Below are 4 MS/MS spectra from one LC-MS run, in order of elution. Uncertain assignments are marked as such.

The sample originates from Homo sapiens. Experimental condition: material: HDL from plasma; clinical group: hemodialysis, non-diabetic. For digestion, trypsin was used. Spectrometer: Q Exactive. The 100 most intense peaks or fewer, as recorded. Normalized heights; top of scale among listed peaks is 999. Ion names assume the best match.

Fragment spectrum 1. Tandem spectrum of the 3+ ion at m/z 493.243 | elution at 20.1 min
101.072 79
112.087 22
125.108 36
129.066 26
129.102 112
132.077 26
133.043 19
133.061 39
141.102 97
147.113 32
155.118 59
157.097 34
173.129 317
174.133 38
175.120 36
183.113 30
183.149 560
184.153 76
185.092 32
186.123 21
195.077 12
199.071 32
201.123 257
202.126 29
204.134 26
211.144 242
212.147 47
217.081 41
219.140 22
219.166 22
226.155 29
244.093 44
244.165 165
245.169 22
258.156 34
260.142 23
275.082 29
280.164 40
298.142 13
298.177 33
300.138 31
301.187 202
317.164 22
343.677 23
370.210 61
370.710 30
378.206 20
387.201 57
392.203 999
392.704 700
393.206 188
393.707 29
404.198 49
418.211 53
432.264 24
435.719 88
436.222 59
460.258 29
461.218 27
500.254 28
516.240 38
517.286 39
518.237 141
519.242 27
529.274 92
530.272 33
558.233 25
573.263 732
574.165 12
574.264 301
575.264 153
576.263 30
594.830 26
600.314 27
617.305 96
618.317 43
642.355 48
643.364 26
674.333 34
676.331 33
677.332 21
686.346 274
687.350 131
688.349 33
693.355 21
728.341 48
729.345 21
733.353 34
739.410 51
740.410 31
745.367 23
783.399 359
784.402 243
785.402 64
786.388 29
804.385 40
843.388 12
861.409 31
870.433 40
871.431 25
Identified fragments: y1 +K 147.11; y2 +P 244.17; y3 +C(cam) 404.20; y4 +N 518.24; y5 +V 617.31; y6 +Q 745.37; b1 +(cam)-K 186.12; b2 +M 317.16; b3 +T 418.21; b4 +V 517.29; b5 +T 618.32; b6 +D 733.35; b7 +Q 861.41; y1-H2O 129.10; y2-H2O 226.16; y6-NH3 728.34; b2-NH3 300.14; b4-NH3 500.25; b5-H2O 600.31; b7-H2O 843.39; Q immonium 101.07; C(cam) immonium 133.04; y2 13C 245.17; y4 13C 519.24; y6-NH3 13C 729.35
Proposed sequence: (cam)-KMTVTDQVNC(cam)PK 30%; K(cam)MTVTDQVNC(cam)PK 10%

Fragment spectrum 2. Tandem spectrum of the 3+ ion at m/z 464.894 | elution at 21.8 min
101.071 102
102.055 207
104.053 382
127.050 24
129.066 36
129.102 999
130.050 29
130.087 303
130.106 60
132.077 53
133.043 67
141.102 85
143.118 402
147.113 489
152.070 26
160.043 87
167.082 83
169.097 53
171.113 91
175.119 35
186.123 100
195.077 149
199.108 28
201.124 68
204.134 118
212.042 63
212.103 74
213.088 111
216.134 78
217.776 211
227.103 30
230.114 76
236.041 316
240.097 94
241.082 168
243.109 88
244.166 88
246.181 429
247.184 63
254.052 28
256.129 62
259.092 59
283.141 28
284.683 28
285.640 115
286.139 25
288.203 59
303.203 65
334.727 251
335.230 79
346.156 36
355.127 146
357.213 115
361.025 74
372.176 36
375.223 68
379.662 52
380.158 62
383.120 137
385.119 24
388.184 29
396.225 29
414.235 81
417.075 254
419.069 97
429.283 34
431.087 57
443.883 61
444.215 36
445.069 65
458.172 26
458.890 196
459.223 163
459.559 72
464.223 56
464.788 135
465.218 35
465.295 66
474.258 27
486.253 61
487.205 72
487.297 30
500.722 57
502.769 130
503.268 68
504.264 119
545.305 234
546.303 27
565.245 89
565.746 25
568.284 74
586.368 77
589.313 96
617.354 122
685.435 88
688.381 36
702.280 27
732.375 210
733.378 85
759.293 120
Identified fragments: y1 +K 147.11; y2 +V 246.18; y3 +E 375.22; y4 +E 504.26; y5 +L 617.35; y6 +D 732.38; y8(2+) +SK(cam) 502.77; y9(2+) +M 568.28; y1-H2O 129.10; y1-NH3 130.09; y3-H2O 357.21; y4-H2O 486.25; b2-H2O 240.10; b2-NH3 241.08; b4-H2O 458.17; b6-NH3 759.29; b6-H2O(2+) 379.66; b6-NH3(2+) 380.16; b8-H2O(2+) 500.72; b9-H2O(2+) 565.25; a1 101.07; a2 230.11; precursor-H2O(3+) 458.89; int(LEE) 372.18; int(SK(cam)D) 388.18; int(K(cam)DL) 414.24; int(DLEE) 487.21; E immonium 102.06; M immonium 104.05; y1-H2O 13C 130.11; y2 13C 247.18; precursor-H2O(3+) 13C 459.22; precursor-H2O(3+) 13C2 459.56; y8(2+) 13C 503.27; b9-H2O(2+) 13C 565.75; y6 13C 733.38
Proposed sequence: QEMSK(cam)DLEEVK 70%

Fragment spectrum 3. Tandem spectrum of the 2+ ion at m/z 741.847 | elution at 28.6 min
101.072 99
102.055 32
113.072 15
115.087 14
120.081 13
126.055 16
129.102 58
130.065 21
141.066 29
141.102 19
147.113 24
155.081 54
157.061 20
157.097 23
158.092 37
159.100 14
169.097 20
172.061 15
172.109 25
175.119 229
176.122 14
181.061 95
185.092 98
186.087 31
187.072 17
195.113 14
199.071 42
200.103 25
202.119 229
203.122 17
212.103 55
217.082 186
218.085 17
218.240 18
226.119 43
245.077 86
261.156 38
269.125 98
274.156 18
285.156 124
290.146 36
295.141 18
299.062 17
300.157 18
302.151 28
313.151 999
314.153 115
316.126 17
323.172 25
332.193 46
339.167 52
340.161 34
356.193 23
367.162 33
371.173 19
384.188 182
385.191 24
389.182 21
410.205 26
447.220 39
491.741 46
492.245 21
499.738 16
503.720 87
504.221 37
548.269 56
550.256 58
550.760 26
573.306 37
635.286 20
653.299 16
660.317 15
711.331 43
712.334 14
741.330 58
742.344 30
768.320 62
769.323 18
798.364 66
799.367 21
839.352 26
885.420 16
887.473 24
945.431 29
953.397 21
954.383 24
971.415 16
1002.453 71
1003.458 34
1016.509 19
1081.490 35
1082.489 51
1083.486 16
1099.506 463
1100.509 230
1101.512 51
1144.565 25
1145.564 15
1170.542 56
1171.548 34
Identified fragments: y1 +K 147.11; y2 +N 261.16; y3 +A 332.19; y4 +D 447.22; y5 +T 548.27; y6 +Y 711.33; y7 +S 798.36; y8 +F 945.43; y9 +G 1002.45; y10 +P 1099.51; y10(2+) 550.26; y11 +A 1170.54; b2 +(+26)-TG 185.09; b3 +Q 313.15; b4 +A 384.19; y1-H2O 129.10; y10-H2O 1081.49; y10-NH3 1082.49; b3-H2O 295.14; b4-NH3 367.16; a2 157.10; a3 285.16; a4 356.19; int(AP-CO) 141.10; int(PG) 155.08; int(GQ-CO) 158.09; int(AP) 169.10; int(QA-CO) 172.11; int(GQ) 186.09; int(DA) 187.07; int(TD-H2O) 199.07; int(QA) 200.10; int(TD) 217.08; int(APG) 226.12; int(PGF) 302.15; int(PGFS) 389.18; Q immonium 101.07; F immonium 120.08; int(TD) 13C 218.09; b3 13C 314.15; b4 13C 385.19; y10(2+) 13C 550.76; y6 13C 712.33; y7 13C 799.37; y9 13C 1003.46; y10-NH3 13C 1083.49; y10 13C 1100.51; y10 13C2 1101.51; y11 13C 1171.55
Proposed sequence: (+26)-TGQAPGFSYTDANK 80%

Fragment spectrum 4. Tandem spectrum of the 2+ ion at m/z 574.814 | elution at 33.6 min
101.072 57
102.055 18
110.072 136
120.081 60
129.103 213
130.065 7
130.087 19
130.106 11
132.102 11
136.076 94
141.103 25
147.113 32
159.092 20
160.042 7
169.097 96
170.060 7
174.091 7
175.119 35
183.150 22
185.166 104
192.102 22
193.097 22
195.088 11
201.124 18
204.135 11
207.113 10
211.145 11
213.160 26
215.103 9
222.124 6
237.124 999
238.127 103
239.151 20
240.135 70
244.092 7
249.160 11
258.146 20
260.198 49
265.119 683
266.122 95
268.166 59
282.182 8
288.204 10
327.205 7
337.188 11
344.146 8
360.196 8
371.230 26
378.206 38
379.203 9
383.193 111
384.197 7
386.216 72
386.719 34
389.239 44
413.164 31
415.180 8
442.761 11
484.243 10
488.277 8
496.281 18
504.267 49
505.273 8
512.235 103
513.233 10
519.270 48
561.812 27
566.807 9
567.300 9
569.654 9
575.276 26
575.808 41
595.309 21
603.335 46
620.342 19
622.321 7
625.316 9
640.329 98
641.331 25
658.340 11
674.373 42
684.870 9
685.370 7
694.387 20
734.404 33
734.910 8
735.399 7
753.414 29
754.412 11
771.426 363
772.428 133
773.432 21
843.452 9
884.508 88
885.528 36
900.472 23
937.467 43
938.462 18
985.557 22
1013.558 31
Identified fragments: y1 +L 132.10; y2 +K 260.20; y3 +E 389.24; y4 +D 504.27; y5 +V 603.34; y6 +A 674.37; y7 +P 771.43; y7(2+) 386.22; y8 +L 884.51; y8(2+) 442.76; b2 +TY 265.12; b3 +L 378.21; y3-H2O 371.23; y7-H2O 753.41; b3-H2O 360.20; a2 237.12; int(PA-CO) 141.10; int(PA) 169.10; int(LP-CO) 183.15; int(LP) 211.15; int(VD) 215.10; int(EK-H2O) 240.14; int(EK) 258.15; int(PAV) 268.17; int(LPA) 282.18; int(VDE) 344.15; int(PAVD) 383.19; int(AVDE) 415.18; int(PAVDE) 512.24; int(PAVDEK) 640.33; E immonium 102.06; Y immonium 136.08; a2 13C 238.13; b2 13C 266.12; int(PAVD) 13C 384.20; y7(2+) 13C 386.72; y4 13C 505.27; int(PAVDEK) 13C 641.33; y7-H2O 13C 754.41; y7 13C 772.43; y7 13C2 773.43
Proposed sequence: TYLPAVDEKL 99%
Molecular formula: C53H85N11O17 | From protein: Apolipoprotein C-II (APOC2, P02655) | Taxon: Homo sapiens | Specificity: one end was not made by the enzyme